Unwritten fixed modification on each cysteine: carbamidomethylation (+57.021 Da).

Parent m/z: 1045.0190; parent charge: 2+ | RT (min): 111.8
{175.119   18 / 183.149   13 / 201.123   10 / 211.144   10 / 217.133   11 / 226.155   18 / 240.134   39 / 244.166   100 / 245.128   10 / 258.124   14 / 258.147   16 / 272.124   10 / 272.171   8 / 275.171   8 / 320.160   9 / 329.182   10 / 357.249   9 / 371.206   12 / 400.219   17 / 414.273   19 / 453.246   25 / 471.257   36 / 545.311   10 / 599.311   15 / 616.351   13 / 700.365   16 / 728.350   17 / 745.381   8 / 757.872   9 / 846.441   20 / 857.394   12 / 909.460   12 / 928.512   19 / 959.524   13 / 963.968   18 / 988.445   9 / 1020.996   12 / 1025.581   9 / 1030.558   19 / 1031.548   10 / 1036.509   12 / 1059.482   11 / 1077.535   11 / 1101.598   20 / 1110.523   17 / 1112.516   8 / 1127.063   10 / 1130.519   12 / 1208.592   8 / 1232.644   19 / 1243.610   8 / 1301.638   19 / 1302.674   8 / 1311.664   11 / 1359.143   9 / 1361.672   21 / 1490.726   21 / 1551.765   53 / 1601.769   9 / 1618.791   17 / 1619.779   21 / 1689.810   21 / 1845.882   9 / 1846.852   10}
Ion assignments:
244.166,y(2) +PK
357.249,y(3) +L
414.273,y(4) +G
545.311,y(5) +M
616.351,y(6) +A
745.381,y(7) +E
846.441,y(8) +T
959.524,y(9) +L
1030.558,y(10) +A
1101.598,y(11) +A
1232.644,y(12) +M
1361.672,y(13) +E
1490.726,y(14) +E
1618.791,y(15) +Q
1689.810,y(16) +A
909.460,y(17)^2 +K
272.124,b(3) +AAE
400.219,b(4) +K
471.257,b(5) +A
599.311,b(6) +Q
728.350,b(7) +E
857.394,b(8) +E
988.445,b(9) +M
1059.482,b(10) +A
1130.519,b(11) +A
1243.610,b(12) +L
1845.882,b(18)
226.155,y(2)-18
1601.769,y(15)-17
453.246,b(5)-18
1112.516,b(11)-18
700.365,a(7)
1036.509,p-17^2
183.149,internal LP-28
211.144,internal LP
240.134,internal EK-18
258.147,internal EK
329.182,internal AEK
Suggested sequence: AAEKAQEEMAALTEAMGLPK
Estimated probability: 0.99
Chemical formula: C88H149N23O31S2
Calculated mass: 2088.0231 Da
Mass error: +0.2 ppm
Cleavages seen: 16 of 19
From protein: Nucleoid-associated protein SPO3570 (SPO3570, Q5LMJ3)
Taxon: Ruegeria pomeroyi
Measured neutral mass: 2088.023 Da
Order not shown by the fragments: A1-E3, P19-K20

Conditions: The study covers Alteromonas macleodii and Ruegeria pomeroyi DSS-3. Sample details: strain: DSS-3; material: cells; medium: glucose + acetate. Cleaved with trypsin. Acquisition instrument: Orbitrap Fusion.